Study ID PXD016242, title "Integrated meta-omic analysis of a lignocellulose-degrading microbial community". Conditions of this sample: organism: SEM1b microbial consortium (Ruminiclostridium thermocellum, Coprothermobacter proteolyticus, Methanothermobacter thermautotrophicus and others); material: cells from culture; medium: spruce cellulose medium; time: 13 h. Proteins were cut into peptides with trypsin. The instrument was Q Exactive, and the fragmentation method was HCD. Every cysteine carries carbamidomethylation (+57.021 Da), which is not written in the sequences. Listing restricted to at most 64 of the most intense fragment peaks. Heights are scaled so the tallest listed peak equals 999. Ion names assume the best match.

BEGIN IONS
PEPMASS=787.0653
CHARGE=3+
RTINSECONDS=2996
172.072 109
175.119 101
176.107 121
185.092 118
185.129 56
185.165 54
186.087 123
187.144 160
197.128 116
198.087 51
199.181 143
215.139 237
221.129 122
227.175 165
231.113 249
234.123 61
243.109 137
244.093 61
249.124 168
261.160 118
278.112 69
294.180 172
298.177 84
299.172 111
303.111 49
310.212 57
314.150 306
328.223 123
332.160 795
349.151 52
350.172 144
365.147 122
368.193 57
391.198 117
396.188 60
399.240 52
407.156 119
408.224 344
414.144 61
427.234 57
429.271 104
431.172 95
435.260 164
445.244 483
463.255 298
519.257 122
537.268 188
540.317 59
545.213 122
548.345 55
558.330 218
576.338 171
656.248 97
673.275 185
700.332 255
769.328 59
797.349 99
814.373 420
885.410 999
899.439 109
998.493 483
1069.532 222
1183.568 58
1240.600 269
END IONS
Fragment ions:
GN internal	172.072
AL internal	185.129
NA internal	186.087
TI-CO internal	187.144
TI-H2O internal	197.128
II-CO internal	199.181
TI internal	215.139
a2	221.129
II internal	227.175
b2-H2O	231.113
AGN internal	243.109
EN internal	244.093
b2	249.124
NY internal	278.112
y2	294.180
NAL internal	299.172
GNM internal	303.111
TII-H2O internal	310.212
TII internal	328.223
b3-H2O	332.160
ANY internal	349.151
b3	350.172
y3-NH3	391.198
NYE internal	407.156
y3	408.224
TTII internal	429.271
a4	435.260
b4-H2O	445.244
b4	463.255
y4-H2O	519.257
y4	537.268
a5	548.345
b5-H2O	558.330
b5	576.338
y5	700.332
y6-NH3	797.349
y6	814.373
y7	885.410
y8	998.493
y9	1069.532
y10	1183.568
y11	1240.600
Top hit: FTTIIIGAGNMGNALANYENFK
Chance of being right: 99%
Could also be: none
Mods: none; Formula: C106H163N27O32S; Matched intensity: 80%; Bonds covered: 14 of 21; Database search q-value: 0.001; Taxon: Thermoclostridium stercorarium; Precursor neutral mass: 2358.174 Da